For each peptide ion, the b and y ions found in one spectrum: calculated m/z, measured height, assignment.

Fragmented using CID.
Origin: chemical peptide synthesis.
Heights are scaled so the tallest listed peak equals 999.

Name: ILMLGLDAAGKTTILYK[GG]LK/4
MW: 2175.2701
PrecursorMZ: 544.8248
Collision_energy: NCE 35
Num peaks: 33
227.175 90 b2
260.197 30 y2
333.203 40 y4^2+
358.216 30 b3
389.745 120 y5^2+
407.924 10 y9^3+
446.287 10 y6^2+
471.300 30 b4
474.289 30 y12^3+
496.811 10 y7^2+
502.335 100 y3
512.631 40 y13^3+
528.321 30 b5
569.333 60 y15^3+
607.028 140 y16^3+
639.701 10 b17^3+
639.893 120 y10^2+
641.405 30 b6
643.363 90 b13^2+
650.708 999 y17^3+
665.398 220 y4
675.411 90 y11^2+
677.395 10 b18^3+
688.403 160 y18^3+
699.905 50 b14^2+
710.930 60 y12^2+
756.432 50 b7
768.443 60 y13^2+
778.482 80 y5
827.470 20 b8
837.979 10 b16^2+
853.496 80 y15^2+
910.038 10 y16^2+

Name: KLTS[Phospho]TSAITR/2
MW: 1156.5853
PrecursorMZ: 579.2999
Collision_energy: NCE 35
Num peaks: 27
175.119 70 y1
242.186 150 b2
274.164 20 y5^2+
276.167 170 y2
306.144 20 b5^2+
324.687 30 y6^2+
343.234 100 b3
349.660 20 b6^2+
385.178 30 b7^2+
389.251 130 y3
408.187 40 y7^2+
441.720 30 b8^2+
458.710 20 y8^2+
460.288 140 y4
492.244 30 b9^2+
510.232 120 b4
515.252 150 y9^2+
547.320 999 y5
611.280 30 b5
648.367 270 y6
698.312 40 b6
769.349 30 b7
815.366 90 y7
882.433 140 b8
916.414 70 y8
983.481 60 b9
1029.498 170 y9

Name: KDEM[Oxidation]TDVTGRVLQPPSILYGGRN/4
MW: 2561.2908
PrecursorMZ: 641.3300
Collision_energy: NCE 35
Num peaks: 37
283.638 80 y5^2+
289.162 20 y2
340.180 60 y6^2+
346.183 70 y3
396.722 20 y7^2+
403.205 460 y4
497.213 30 b9^2+
529.600 20 b14^3+
537.291 190 y10^2+
561.951 20 b15^3+
566.268 579 y5
590.961 30 b16^3+
621.255 20 b5
624.798 30 b11^2+
628.656 110 b17^3+
657.862 10 y12^2+
666.351 150 b18^3+
679.352 160 y6
681.340 100 b12^2+
720.705 440 b19^3+
730.716 10 y20^3+
736.282 20 b6
739.712 170 b20^3+
745.369 999 b13^2+
758.719 10 b21^3+
773.730 20 y21^3+
792.436 30 y7
793.896 20 b14^2+
810.753 300 b22^3+
812.073 250 y22^3+
835.350 10 b7
864.481 10 y16^2+
879.468 20 y8
885.938 120 b16^2+
942.480 679 b17^2+
976.521 10 y9
999.022 480 b18^2+

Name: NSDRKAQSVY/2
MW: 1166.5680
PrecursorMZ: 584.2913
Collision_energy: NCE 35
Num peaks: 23
182.081 69 y1
202.082 80 b2
281.150 69 y2
317.109 126 b3
336.675 34 b6^2+
368.182 92 y3
400.704 172 b7^2+
426.240 299 y7^2+
444.220 149 b8^2+
473.210 149 b4
483.754 92 y8^2+
493.754 999 b9^2+
496.240 69 y4
527.270 207 y9^2+
567.277 494 y5
601.305 115 b5
672.342 126 b6
695.372 23 y6
800.401 241 b7
851.473 92 y7
887.433 46 b8
966.500 23 y8
986.501 57 b9

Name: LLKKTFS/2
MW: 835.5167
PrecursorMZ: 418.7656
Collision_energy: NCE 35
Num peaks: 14
227.175 233 b2
242.186 33 b4^2+
253.118 50 y2
305.682 83 y5^2+
354.166 50 y3
355.270 50 b3
362.224 250 y6^2+
366.244 233 b6^2+
482.261 183 y4
483.365 67 b4
584.413 67 b5
610.356 999 y5
723.440 117 y6
731.481 50 b6

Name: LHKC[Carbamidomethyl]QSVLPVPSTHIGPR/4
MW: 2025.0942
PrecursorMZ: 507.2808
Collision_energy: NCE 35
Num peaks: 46
223.116 20 b5^3+
251.150 140 b2
252.127 20 b6^3+
288.828 20 y8^3+
290.172 50 y5^2+
329.193 130 y3
334.171 20 b5^2+
340.696 30 y6^2+
354.201 210 y10^3+
355.195 10 b9^3+
377.687 50 b6^2+
379.245 20 b3
384.212 20 y7^2+
391.896 160 y11^3+
420.569 20 b11^3+
424.919 50 y12^3+
427.221 270 b7^2+
432.738 999 y8^2+
442.277 130 y4
453.930 10 y13^3+
482.272 80 y9^2+
483.262 20 b13^3+
483.763 979 b8^2+
496.616 20 y14^3+
528.949 110 b14^3+
530.799 949 y10^2+
532.289 150 b9^2+
539.276 10 b4
549.959 20 y15^3+
566.643 80 b15^3+
579.336 60 y5
581.824 140 b10^2+
587.341 360 y11^2+
592.658 410 y16^3+
636.875 60 y12^2+
638.344 70 y17^3+
667.334 50 b5
680.384 60 y6
724.390 40 b13^2+
754.366 30 b6
767.416 40 y7
792.919 20 b14^2+
824.435 20 y15^2+
853.435 60 b7
864.469 440 y8
966.519 70 b8

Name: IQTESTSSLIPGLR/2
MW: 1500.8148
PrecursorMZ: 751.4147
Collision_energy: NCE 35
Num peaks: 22
242.150 30 b2
343.198 30 b3
345.224 30 y3
442.277 999 y4
472.240 40 b4
515.798 20 y10^2+
555.361 170 y5
559.272 40 b5
580.320 10 y11^2+
630.843 60 y12^2+
660.320 50 b6
668.445 50 y6
694.873 70 y13^2+
834.384 20 b8
842.509 90 y8
943.557 50 y9
947.468 110 b9
1030.589 70 y10
1060.552 350 b10
1159.632 30 y11
1260.679 160 y12
1327.710 20 b13

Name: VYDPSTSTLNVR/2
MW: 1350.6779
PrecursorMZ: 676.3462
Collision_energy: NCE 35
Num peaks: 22
263.139 120 b2
274.187 30 y2
378.166 420 b3
388.230 90 y3
475.219 20 b4
487.767 519 y9^2+
501.314 70 y4
545.280 579 y10^2+
562.251 30 b5
602.362 110 y5
626.812 80 y11^2+
663.298 90 b6
689.394 200 y6
750.330 60 b7
790.442 90 y7
851.378 30 b8
877.474 70 y8
964.462 60 b9
974.527 999 y9
1078.505 30 b10
1089.553 519 y10
1177.573 30 b11